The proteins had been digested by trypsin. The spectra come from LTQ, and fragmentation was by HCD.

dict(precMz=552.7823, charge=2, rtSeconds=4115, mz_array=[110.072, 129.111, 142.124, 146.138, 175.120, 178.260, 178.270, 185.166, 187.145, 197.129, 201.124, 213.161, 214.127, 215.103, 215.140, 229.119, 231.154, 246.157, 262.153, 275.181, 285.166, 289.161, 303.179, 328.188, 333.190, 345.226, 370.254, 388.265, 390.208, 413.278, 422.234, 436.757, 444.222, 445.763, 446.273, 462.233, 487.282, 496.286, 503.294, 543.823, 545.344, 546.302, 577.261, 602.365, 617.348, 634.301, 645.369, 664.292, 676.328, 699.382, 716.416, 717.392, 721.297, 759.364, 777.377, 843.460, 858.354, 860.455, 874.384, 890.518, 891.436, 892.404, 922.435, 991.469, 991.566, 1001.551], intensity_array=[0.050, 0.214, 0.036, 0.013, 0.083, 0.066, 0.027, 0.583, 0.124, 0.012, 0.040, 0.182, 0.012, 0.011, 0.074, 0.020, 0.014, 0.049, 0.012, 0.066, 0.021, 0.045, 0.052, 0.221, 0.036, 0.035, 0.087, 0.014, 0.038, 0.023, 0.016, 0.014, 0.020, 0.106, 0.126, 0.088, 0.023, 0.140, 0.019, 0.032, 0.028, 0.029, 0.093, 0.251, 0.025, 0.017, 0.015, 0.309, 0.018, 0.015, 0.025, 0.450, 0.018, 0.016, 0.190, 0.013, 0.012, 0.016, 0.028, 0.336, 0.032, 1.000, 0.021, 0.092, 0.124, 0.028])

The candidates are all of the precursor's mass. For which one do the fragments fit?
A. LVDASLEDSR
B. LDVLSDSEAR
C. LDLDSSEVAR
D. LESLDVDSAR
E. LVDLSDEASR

(E)

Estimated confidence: 0.99
Explained peaks: 175.120 (y1+ +R), 262.153 (y2+ +S), 333.190 (y3+ +A), 462.233 (y4+ +E), 577.261 (y5+ +D), 664.292 (y6+ +S), 777.377 (y7+ +L), 892.404 (y8+ +D), 991.469 (y9+ +V), 213.161 (b2+ +LV), 328.188 (b3+ +D), 444.222 (y4-H2O+), 759.364 (y7-H2O+), 185.166 (a2+), 201.124 (internal LS), 215.103 (internal VD), 229.119 (internal DL)